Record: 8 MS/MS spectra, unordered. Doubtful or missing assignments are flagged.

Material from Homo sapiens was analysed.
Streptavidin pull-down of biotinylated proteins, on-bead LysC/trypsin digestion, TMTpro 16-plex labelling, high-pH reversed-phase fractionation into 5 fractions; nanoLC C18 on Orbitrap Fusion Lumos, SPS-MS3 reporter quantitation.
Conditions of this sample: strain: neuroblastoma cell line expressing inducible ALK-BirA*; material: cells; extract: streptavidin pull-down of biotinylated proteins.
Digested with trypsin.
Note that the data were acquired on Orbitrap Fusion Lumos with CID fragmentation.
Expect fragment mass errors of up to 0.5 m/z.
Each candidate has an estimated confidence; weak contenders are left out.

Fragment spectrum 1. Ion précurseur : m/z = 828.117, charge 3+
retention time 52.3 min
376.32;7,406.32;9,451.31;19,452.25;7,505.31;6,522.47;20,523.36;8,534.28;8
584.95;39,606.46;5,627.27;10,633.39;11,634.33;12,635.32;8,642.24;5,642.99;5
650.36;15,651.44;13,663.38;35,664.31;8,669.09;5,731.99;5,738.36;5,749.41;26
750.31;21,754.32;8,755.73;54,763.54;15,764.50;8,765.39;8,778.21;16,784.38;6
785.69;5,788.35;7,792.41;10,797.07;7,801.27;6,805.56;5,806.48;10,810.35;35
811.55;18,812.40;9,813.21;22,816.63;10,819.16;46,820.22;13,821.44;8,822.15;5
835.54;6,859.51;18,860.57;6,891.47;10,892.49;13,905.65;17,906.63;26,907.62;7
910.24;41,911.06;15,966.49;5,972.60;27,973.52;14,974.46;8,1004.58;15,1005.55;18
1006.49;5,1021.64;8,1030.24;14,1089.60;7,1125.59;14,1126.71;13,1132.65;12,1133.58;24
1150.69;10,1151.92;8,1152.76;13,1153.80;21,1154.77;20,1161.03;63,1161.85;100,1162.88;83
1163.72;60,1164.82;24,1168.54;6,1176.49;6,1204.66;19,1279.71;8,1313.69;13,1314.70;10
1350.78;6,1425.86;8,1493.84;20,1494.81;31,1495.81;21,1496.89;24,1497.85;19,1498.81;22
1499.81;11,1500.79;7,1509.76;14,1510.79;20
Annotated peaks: 966.49 = y5 | 1168.54 = y7 | 584.95 = y7^2+ | 642.24 = y8^2+ | 1509.76 = y10 | 755.73 = y10^2+ | 910.24 = y13^2+ | 406.32 = b1 | 534.28 = b2 | 663.38 = b3 | 859.51 = b5 | 972.60 = b6 | 1313.69 = b9 | 1150.69 = y7-18 | 749.41 = b11-18^2+ | 664.31 = b3 iso1 | 860.57 = b5 iso1 | 973.52 = b6 iso1 | 1314.70 = b9 iso1
Assignment: [TMTpro]-TQEPVLPEDTTTEEK[TMTpro]R with an M+1 precursor (99%)
Mods: a TMTpro tag on the N-terminus and a TMTpro tag on K15 | From protein: Striated muscle preferentially expressed protein kinase (SPEG, Q15772) | Position in protein: 339-354 | Residues whose order the peaks leave open: P4-V5, P7-E8, T12-R16

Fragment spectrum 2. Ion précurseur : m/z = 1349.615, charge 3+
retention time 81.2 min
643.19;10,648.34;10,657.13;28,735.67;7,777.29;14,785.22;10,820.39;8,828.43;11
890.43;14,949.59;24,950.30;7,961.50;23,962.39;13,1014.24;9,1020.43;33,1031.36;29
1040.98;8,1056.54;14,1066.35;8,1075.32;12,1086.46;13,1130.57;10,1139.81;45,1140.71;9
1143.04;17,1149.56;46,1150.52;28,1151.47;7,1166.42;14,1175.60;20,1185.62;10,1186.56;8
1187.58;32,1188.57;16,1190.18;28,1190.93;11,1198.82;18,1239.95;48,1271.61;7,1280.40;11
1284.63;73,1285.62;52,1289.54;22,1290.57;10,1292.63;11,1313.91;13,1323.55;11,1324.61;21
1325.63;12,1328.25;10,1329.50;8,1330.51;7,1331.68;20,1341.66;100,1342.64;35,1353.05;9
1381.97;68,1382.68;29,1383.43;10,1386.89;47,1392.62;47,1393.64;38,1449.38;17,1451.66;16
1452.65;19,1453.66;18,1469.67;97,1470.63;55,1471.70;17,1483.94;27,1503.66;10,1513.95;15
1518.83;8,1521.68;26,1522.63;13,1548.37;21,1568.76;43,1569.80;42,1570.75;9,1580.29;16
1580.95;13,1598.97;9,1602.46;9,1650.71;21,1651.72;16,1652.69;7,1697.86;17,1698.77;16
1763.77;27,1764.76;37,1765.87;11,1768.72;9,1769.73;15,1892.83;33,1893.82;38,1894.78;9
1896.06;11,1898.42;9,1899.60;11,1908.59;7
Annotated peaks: 648.34 = y6 | 777.29 = y7 | 890.43 = y8 | 961.50 = y9 | 1187.58 = y11 | 1284.63 = y12 | 1341.66 = y13 | 1469.67 = y14 | 735.67 = y14^2+ | 1568.76 = y15 | 1697.86 = y16 | 1198.82 = y22^2+ | 1449.38 = y26^2+ | 1513.95 = y27^2+ | 820.39 = b4 | 1020.43 = b6 | 1149.56 = b7 | 1392.62 = b9 | 1521.68 = b10 | 1650.71 = b11 | 1763.77 = b12 | 1892.83 = b13 | 1139.81 = b16^2+ | 1239.95 = b18^2+ | 1289.54 = b19^2+ | 1353.05 = b20^2+ | 1381.97 = b21^2+ | 1764.76 = b28^2+ | 1324.61 = y13-17 | 1451.66 = y14-18 | 1452.65 = y14-17 | 1503.66 = b10-18 | 1130.57 = b16-18^2+ | 949.59 = y18^2+ or b5 | 962.39 = y9 iso1 | 1150.52 = b7 iso1 | 1285.62 = y12 iso1 | 1325.63 = y13-17 iso1 | 1342.64 = y13 iso1 | 1393.64 = b9 iso1 | 1453.66 = y14-17 iso1 | 1470.63 = y14 iso1 | 1522.63 = b10 iso1 | 1569.80 = y15 iso1 | 1651.72 = b11 iso1 | 1698.77 = y16 iso1 | 1893.82 = b13 iso1
Assignment: [TMTpro]-QEEEEAEGWEELEQQEAEVQGPPEALEETGEGR with an M+1 precursor (70%) or [TMTpro]-QEEEEAEGWEELEQQ[Deamidated]EAEVQGPPEALEETGEGR (15%) or [TMTpro]-QEEEEAEGWEELEQ[Deamidated]QEAEVQGPPEALEETGEGR (15%)
Either deamidation, or the instrument picked a heavier isotope.
From protein: Capping protein-inhibiting regulator of actin dynamics (CRACD, Q6ZU35) | Position in protein: 361-393

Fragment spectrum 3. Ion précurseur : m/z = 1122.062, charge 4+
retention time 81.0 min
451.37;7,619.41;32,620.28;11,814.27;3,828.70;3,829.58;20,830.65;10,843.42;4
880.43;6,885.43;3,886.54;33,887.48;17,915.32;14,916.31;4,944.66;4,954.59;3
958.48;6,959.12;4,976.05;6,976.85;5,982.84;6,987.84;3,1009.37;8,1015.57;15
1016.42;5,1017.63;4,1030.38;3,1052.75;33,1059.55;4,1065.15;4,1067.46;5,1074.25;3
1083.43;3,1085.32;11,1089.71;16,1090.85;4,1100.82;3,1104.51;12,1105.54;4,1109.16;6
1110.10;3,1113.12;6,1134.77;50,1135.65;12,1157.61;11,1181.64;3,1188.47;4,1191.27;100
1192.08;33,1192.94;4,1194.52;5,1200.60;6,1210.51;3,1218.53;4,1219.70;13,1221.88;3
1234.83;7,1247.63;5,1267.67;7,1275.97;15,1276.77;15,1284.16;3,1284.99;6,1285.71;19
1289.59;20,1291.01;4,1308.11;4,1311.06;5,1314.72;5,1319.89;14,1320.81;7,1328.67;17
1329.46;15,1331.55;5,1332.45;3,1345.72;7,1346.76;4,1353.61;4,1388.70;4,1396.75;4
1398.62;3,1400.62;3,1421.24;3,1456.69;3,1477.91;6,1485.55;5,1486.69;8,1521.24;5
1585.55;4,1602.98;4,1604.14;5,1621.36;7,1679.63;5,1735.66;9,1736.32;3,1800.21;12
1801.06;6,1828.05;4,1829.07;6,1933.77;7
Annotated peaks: 451.37 = y1 | 619.41 = y3 | 829.58 = y5 | 886.54 = y6 | 1015.57 = y7 | 1314.72 = y10 | 1829.07 = y16 | 915.32 = y16^2+ | 1009.37 = y18^2+ | 1052.75 = y19^2+ | 1109.16 = y20^2+ | 1085.32 = b16^2+ | 1134.77 = b17^2+ | 1191.27 = b18^2+ | 1328.67 = b21^2+ | 1477.91 = b25^2+ | 1521.24 = b26^2+ | 1621.36 = b28^2+ | 1800.21 = b31^2+ | 1275.97 = b20-18^2+ | 1319.89 = b21-18^2+ | 1735.66 = b30^2+ or y31-18^2+ | 620.28 = y3 iso1 | 830.65 = y5 iso1 | 887.48 = y6 iso1 | 1016.42 = y7 iso1
Assignment: [TMTpro]-YDVDLSLTTQDTEHDMVISTSPSGGSEADIEGPLPAK[TMTpro] with an M+1 precursor (90%)
Mods: a TMTpro tag on the N-terminus and a TMTpro tag on K37 | From protein: Protein SON (SON, P18583) | Position in protein: 1626-1662 | Residues whose order the peaks leave open: Y1-M16, T20-S21, P22-G25, D29-I30, P33-L34, P35-A36

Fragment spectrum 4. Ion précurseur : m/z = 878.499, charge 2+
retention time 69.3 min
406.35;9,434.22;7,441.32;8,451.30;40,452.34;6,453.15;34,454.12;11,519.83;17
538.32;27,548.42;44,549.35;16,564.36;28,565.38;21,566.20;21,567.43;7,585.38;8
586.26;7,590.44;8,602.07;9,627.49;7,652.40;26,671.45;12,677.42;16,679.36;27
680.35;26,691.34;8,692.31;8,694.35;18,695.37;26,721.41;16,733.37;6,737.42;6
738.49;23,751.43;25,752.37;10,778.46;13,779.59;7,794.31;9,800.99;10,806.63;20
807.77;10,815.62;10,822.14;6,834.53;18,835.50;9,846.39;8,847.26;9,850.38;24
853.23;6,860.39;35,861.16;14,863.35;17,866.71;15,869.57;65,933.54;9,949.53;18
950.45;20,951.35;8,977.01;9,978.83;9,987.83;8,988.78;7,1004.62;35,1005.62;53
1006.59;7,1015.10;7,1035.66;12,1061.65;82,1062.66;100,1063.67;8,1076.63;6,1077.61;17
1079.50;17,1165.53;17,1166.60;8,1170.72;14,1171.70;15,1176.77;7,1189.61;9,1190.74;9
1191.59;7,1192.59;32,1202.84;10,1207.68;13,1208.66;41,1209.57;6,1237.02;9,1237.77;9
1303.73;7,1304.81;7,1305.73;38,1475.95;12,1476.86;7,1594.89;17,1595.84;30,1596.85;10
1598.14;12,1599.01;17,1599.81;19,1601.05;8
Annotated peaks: 451.30 = y1 | 548.42 = y2 | 677.42 = y3 | 806.63 = y4 | 1165.53 = y7 | 406.35 = b1 | 590.44 = b3 | 721.41 = b4 | 834.53 = b5 | 949.53 = b6 | 1207.68 = b8 | 1304.81 = b9 | 434.22 = y1-17 | 1189.61 = b8-18 | 452.34 = y1 iso1 | 549.35 = y2 iso1 | 807.77 = y4 iso1 | 835.50 = b5 iso1 | 1166.60 = y7 iso1
Assignment: [TMTpro]-TLAMLDEEPK[TMTpro] with an M+1 precursor (90%)
Mods: a TMTpro tag on the N-terminus and a TMTpro tag on K10 | From protein: Replication factor C subunit 1 (RFC1, P35251) | Position in protein: 228-237 | Residues whose order the peaks leave open: L2-A3

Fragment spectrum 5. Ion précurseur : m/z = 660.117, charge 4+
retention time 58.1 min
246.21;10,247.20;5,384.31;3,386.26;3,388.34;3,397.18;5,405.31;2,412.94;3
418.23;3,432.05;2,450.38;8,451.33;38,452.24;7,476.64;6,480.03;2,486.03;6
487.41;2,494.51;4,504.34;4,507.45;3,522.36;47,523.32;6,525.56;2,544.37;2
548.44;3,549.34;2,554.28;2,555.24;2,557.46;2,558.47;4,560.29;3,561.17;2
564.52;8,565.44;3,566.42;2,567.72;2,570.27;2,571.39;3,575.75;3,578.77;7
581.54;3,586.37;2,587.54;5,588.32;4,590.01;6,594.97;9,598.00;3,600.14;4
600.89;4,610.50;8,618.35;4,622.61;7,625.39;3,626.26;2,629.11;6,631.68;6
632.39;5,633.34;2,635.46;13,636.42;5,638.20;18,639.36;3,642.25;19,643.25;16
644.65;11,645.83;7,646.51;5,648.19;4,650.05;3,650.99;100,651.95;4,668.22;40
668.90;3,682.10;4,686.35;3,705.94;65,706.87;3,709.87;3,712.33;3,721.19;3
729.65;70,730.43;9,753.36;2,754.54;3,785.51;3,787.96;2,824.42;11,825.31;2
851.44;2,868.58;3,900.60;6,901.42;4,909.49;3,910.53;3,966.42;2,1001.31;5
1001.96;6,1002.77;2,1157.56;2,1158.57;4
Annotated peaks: 451.33 = y1 | 522.36 = y2 | 635.46 = y3 | 753.36 = b4 | 824.42 = b5 | 452.24 = y1 iso1 | 523.32 = y2 iso1 | 636.42 = y3 iso1 | 825.31 = b5 iso1
Assignment: [TMTpro]-TTDMAPSK[TMTpro]ETEMALAK[TMTpro] with an M+1 precursor (99%)
Mods: a TMTpro tag on the N-terminus, a TMTpro tag on K8 and a TMTpro tag on K16 | From protein: Microtubule-associated protein 4 (MAP4, P27816) | Position in protein: 247-262 | Residues whose order the peaks leave open: T1-M4, P6-A13

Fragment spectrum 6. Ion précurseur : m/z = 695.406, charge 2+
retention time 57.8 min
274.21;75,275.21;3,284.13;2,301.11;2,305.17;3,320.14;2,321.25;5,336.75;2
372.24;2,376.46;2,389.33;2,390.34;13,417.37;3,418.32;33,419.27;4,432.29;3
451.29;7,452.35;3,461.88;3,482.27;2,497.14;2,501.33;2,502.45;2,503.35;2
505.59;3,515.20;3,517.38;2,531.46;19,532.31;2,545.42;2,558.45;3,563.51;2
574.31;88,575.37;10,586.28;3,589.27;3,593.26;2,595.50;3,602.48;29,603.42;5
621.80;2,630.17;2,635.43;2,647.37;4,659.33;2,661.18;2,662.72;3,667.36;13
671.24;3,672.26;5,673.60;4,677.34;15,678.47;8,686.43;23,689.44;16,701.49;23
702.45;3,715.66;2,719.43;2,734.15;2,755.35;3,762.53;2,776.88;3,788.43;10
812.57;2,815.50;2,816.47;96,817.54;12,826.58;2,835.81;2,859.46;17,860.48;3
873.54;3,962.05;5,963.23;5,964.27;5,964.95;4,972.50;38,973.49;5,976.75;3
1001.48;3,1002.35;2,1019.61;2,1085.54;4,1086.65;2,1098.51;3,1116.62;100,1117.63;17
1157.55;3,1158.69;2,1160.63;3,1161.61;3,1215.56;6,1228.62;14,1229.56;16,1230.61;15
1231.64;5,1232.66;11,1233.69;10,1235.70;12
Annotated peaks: 274.21 = y2 | 389.33 = y3 | 574.31 = y5 | 689.44 = y6 | 788.43 = y7 | 859.46 = y8 | 972.50 = y9 | 418.32 = b1 | 531.46 = b2 | 602.48 = b3 | 701.49 = b4 | 816.47 = b5 | 873.54 = b6 | 1116.62 = b8 | 671.24 = y6-18 | 390.34 = a1 | 503.35 = a2 | 673.60 = a4 | 686.43 = precursor-18^2+ | 419.27 = b1 iso1 | 532.31 = b2 iso1 | 575.37 = y5 iso1 | 603.42 = b3 iso1 | 702.45 = b4 iso1 | 817.54 = b5 iso1 | 860.48 = y8 iso1 | 973.49 = y9 iso1 | 1117.63 = b8 iso1
Assignment: [TMTpro]-ILAVN[Deamidated]GQDVR (99%)
Mods: a TMTpro tag on the N-terminus and deamidation on N5 | From protein: Protein scribble homolog (SCRIB, Q14160) | Position in protein: 1058-1067 | Residues whose order the peaks leave open: V9-R10

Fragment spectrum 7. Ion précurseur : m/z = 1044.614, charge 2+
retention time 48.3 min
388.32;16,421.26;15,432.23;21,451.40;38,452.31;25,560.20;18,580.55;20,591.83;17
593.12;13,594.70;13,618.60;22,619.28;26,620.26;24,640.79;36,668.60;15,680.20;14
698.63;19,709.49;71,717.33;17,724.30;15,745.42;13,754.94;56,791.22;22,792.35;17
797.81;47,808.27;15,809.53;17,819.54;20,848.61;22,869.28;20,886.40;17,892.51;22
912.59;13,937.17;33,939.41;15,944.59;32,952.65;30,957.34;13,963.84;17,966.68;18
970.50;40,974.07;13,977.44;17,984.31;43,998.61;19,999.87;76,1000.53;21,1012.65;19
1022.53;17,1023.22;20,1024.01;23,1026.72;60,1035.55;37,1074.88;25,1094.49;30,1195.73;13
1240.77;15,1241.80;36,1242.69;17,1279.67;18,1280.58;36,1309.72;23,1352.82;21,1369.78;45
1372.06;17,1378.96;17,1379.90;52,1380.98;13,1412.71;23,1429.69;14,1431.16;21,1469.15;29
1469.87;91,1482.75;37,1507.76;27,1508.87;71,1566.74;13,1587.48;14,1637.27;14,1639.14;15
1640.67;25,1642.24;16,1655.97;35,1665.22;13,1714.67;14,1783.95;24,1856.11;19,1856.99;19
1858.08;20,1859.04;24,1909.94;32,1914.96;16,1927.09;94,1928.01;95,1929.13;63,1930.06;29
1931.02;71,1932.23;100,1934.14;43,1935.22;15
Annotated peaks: 451.40 = y1 | 580.55 = y2 | 709.49 = y3 | 1240.77 = y5 | 1369.78 = y6 | 1469.15 = y7 | 619.28 = b4 | 1279.67 = b7 | 1378.96 = b8 | 1507.76 = b9 | 1352.82 = y6-17 | 1035.55 = precursor-18^2+
Assignment: [TMTpro]-GAADVEK[TMTpro]VEEK[TMTpro] with an M+1 precursor (90%)
Mods: a TMTpro tag on the N-terminus, a TMTpro tag on K7 and a TMTpro tag on K11 | From protein: Chromodomain-helicase-DNA-binding protein 4 (CHD4, Q14839) | Position in protein: 1637-1647 | Residues whose order the peaks leave open: G1-D4

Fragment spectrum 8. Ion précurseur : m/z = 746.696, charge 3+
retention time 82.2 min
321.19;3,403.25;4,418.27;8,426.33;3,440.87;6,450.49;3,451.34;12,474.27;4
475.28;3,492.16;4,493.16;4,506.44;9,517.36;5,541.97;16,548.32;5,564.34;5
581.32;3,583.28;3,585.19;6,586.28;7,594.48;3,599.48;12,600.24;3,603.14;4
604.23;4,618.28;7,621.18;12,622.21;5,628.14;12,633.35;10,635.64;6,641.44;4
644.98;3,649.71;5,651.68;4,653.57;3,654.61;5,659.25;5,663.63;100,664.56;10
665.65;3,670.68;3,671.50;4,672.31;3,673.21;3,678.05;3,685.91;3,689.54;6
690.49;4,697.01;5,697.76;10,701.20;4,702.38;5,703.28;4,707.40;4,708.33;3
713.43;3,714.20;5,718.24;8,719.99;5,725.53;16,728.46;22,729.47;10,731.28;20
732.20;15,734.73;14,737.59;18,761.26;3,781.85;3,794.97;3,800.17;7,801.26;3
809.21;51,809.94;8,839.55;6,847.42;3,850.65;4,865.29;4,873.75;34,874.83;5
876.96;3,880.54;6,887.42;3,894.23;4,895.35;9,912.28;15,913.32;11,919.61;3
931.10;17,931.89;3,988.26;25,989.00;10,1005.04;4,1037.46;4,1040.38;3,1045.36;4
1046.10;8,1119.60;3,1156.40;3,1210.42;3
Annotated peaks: 492.16 = y4 | 621.18 = y5 | 912.28 = y7 | 1040.38 = y9 | 418.27 = b1 | 880.54 = b5 | 506.44 = b6^2+ | 541.97 = b7^2+ | 599.48 = b8^2+ | 628.14 = b9^2+ | 663.63 = b10^2+ | 809.21 = b12^2+ | 873.75 = b13^2+ | 931.10 = b14^2+ | 988.26 = b15^2+ | 731.28 = y6-18 | 895.35 = y7-17 | 622.21 = y5 iso1
Assignment: [TMTpro]-ILHLVMADGAYQEDNDE with an M+1 precursor (99%)
Mods: a TMTpro tag on the N-terminus | From protein: Serine/threonine-protein kinase Nek1 (NEK1, Q96PY6) | Position in protein: 1242-1258 | Residues whose order the peaks leave open: L2-V5, Y11-Q12, D16-E17